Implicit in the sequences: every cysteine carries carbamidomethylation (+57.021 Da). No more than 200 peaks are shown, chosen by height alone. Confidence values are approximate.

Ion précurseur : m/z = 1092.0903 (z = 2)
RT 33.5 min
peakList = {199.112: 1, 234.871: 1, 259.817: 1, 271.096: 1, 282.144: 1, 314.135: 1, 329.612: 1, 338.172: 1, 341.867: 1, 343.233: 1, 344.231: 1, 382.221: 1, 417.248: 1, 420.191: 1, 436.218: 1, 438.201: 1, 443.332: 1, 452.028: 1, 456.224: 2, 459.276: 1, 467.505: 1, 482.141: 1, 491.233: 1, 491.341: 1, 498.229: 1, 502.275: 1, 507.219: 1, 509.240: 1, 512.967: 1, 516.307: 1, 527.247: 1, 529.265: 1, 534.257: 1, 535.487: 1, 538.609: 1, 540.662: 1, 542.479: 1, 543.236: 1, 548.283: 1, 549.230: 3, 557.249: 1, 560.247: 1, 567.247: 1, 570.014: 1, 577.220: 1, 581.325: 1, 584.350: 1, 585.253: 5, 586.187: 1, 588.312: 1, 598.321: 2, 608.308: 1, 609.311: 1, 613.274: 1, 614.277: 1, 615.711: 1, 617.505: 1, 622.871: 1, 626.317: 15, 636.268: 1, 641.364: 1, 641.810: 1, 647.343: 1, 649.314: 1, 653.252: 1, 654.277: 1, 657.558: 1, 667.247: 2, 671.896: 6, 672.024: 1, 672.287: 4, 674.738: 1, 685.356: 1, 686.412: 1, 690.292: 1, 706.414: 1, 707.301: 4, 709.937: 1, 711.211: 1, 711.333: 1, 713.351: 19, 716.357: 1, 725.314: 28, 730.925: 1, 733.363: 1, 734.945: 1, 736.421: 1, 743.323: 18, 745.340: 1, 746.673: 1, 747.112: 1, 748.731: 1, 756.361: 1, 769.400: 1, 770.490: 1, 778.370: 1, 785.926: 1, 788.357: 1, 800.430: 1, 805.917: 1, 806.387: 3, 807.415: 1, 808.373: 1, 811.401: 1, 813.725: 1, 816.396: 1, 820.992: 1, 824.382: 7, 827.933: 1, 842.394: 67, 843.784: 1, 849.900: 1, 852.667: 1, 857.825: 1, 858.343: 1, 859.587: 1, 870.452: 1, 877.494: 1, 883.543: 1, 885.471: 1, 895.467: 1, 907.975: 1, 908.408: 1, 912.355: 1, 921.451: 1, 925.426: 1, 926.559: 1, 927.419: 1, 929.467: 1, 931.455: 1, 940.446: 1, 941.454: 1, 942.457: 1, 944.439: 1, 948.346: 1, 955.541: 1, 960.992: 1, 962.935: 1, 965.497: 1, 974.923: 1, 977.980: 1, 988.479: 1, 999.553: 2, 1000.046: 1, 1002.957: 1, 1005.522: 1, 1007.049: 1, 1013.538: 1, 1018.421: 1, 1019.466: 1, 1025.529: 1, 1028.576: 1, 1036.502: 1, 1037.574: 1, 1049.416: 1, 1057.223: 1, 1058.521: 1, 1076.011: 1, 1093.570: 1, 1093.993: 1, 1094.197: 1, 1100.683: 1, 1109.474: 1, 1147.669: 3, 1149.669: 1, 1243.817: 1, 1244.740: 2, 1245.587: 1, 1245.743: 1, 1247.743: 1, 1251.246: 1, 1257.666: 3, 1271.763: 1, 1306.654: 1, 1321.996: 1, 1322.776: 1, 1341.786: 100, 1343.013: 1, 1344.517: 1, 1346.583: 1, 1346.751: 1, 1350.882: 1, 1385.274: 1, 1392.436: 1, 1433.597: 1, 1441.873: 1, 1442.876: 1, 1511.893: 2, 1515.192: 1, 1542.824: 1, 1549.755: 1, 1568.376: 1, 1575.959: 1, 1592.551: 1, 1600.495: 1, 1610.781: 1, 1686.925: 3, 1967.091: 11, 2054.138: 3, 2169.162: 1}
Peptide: [+42.0106]-SSPPSSSAVPPPPAPVTLEPVK [highly likely, 90%]
PTMs: acetylation on the N-terminus
Molecular formula: C99H159N23O32
Calculated monoisotopic mass: 2182.1522 Da
Mass error: +6.4 ppm
Cleavages seen: 12 of 21
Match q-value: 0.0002
Observed mass: 2182.166 Da
Residues whose order the peaks leave open: P4-S5, P12-V16, T17-E19, P20-K22
Peak identities: 1341.786 y13, 842.394 b9, 725.314 b8-H2O, 743.323 b8, 1967.091 y20, 824.382 b9-H2O, 585.253 b6, 672.287 b7, 1147.669 y11, 2054.138 y21, 1511.893 y15, 1244.740 y12, 654.277 b7-H2O, 567.247 b6-H2O, 622.871 y12²⁺, 527.247 int PPSSSA, 1245.743 y12 M+1, 498.229 b5, 529.265 int PSSSAV, 686.412 y6, 314.135 b3, 343.233 y3, 921.451 b10-H2O, 1036.502 b11, 282.144 int SPP

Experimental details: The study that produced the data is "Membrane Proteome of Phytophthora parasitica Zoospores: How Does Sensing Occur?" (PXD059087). Material from Phytophthora nicotianae was analysed. Experimental condition: material: zoospore flagella membrane fraction; time: zoospore stage; medium: V8 liquid medium, then 2% water agar for 7 days, zoospores released in water; extract: membrane-enriched (Mem-PER), SDS-PAGE gel band in-gel tryptic digest. The digesting enzyme was trypsin. What were the spectra measured on? timsTOF Pro.